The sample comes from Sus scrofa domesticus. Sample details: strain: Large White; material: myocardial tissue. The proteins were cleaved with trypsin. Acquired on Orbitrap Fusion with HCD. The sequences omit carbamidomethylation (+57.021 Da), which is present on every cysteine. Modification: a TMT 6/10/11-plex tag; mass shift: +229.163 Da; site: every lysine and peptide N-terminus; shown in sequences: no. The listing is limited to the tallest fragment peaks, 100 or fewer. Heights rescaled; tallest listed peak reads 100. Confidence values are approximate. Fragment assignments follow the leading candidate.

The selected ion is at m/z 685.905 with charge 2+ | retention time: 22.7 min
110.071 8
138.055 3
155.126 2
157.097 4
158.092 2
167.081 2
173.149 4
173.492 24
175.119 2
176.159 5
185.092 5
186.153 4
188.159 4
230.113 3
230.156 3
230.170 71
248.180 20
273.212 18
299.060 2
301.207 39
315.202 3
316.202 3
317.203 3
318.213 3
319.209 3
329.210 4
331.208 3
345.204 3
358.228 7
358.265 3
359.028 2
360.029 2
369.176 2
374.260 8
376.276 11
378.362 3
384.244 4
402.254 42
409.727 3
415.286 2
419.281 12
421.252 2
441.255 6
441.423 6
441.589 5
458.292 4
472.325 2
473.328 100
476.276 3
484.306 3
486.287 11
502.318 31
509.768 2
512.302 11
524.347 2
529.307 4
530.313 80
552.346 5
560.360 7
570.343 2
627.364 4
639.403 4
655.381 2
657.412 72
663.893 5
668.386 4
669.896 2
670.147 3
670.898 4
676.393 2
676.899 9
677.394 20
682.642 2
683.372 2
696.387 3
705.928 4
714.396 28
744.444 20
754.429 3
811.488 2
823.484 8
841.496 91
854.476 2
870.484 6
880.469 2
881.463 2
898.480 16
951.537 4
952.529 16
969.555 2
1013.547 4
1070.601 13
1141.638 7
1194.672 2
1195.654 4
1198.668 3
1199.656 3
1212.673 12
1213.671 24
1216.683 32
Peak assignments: y1 +K 376.276, y2 +P 473.328, y3 +S 560.360, y4 +P 657.412, y4++ 329.210, y5 +S 744.444, y6 +P 841.496, y6++ 421.252, y7 +Q 969.555, y8 +T 1070.601, b1 +A 301.207, b2 +T 402.254, b3 +Q 530.313, b4 +P 627.364, b5 +S 714.396, b7 +PS 898.480, y1-H2O 358.265, y4-H2O 639.403, y6-H2O 823.484, y7-H2O 951.537, y7-NH3 952.529, y7-H2O++ 476.276, b2-H2O 384.244, b3-H2O 512.302, b5-H2O 696.387, b7-H2O 880.469, b7-NH3 881.463, a1 273.212, a2 374.260, a3 502.318, a7 870.484, prec-H2O++ 676.899, prec-NH3++ 677.394, internal-PS-CO 157.097, internal-PS-H2O 167.081, internal-PS 185.092, internal-TQ 230.113, internal-PSPS 369.176, intact tag 230.170
Leading candidate: ATQPSPSPK (prob. 0.99)
PTMs: only the fixed ones
Calculated mass: 1369.7971 Da
Backbone bonds with an ion: 8 of 8
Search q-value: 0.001